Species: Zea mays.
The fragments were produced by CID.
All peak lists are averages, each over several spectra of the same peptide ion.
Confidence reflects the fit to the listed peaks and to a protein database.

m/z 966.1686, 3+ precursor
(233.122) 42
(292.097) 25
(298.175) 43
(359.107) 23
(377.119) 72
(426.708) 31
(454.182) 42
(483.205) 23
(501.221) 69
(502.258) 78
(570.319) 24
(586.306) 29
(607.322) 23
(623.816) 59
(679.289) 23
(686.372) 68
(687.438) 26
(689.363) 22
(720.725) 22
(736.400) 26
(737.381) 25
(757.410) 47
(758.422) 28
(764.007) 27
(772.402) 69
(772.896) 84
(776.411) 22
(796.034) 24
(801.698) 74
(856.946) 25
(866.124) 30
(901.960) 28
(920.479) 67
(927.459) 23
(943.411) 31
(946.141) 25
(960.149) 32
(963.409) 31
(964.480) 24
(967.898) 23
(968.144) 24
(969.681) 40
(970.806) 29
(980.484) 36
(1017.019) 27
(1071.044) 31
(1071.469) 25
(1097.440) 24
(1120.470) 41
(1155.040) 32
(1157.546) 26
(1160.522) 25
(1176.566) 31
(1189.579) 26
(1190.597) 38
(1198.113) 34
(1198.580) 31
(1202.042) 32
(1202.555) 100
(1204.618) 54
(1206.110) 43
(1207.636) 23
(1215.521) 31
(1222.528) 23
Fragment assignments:
686.37 y6
757.41 y7 +A
920.48 y8 +Y
623.82 y12++
772.40 y15++ +PVT
1198.11 y24++
502.26 b5
586.31 y11-H2O++
960.15 p-H2O+++
298.18 internal-PVT
758.42 y7 isotope
772.90 y15++ isotope
Match: AAYPVPPVAMTSPAPVTGPTAYAPVQNTK, probability 90%
Molecular formula: C132H206N32O39S
Monoisotopic mass: 2895.4841 Da
Share of listed intensity explained: 27%